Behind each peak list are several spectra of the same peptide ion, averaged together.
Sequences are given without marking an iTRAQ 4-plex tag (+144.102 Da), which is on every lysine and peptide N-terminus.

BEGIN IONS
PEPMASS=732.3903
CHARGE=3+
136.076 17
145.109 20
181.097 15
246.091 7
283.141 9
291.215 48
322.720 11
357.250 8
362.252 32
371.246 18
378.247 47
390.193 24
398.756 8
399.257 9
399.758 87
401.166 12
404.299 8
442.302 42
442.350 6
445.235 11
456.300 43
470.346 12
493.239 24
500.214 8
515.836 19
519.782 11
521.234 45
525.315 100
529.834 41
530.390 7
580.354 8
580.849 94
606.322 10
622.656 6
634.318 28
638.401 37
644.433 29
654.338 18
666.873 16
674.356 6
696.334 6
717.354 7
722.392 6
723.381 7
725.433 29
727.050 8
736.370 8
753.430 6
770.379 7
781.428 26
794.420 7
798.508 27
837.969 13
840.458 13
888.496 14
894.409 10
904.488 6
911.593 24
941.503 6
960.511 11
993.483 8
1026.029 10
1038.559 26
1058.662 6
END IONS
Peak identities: y1 +K at 291.215, y2 +S at 378.247, y3 +F at 525.315, y4 +I at 638.401, y5 +S at 725.433, y6 +Y at 888.496, y7++ +K at 580.849, y9++ +GD at 666.873, y11++ +TQ at 781.428, y12++ +I at 837.969, y14++ +NM at 960.511, b2 +MN at 390.193, b3 +M at 521.234, b4 +I at 634.318, b9++ at 654.338, y10-NH3++ at 722.392, b5-H2O at 717.354, b11-H2O++ at 770.379, a3 at 493.239, a4 at 606.322, int(NM) at 246.091, imm(Y) at 136.076, cleaved tag at 145.109
Potential peptides: {"MNMITQGDKYSIFSK": "confident, 99%"}
Modified residues: only the fixed ones
Cleavages seen: 12 of 14
Protein match: Merozoite surface protein P38 (PFS38, Q8I423)
Residues: 250-264

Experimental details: Source organism: Plasmodium falciparum. The method of fragmentation was HCD.